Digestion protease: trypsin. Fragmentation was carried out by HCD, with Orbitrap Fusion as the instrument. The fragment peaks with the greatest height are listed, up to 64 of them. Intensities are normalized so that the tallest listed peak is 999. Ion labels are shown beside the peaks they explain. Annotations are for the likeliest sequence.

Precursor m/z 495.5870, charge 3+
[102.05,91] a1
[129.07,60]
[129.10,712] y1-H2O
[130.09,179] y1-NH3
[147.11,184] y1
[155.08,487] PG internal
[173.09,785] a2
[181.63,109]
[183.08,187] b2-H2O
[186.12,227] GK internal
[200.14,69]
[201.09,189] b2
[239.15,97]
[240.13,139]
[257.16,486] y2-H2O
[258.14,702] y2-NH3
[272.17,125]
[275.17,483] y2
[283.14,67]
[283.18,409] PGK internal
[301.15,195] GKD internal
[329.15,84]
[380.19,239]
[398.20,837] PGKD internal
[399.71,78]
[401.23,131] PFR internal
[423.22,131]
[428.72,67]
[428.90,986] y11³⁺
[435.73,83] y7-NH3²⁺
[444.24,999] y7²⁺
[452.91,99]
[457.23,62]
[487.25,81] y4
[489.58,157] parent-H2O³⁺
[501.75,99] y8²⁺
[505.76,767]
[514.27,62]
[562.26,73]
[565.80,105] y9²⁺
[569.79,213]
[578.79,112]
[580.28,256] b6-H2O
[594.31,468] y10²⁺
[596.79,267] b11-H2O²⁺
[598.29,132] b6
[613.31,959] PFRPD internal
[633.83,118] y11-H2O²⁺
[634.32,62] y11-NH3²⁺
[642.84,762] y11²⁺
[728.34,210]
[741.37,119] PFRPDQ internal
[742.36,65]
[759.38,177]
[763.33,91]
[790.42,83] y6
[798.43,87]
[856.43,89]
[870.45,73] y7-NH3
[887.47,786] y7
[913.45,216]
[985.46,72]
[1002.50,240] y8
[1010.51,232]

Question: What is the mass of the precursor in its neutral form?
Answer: 1483.739 Da, obtained as 3 × (m/z − 1.00728).

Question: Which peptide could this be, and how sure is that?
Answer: EAPGKDPFRPDQK (0.99)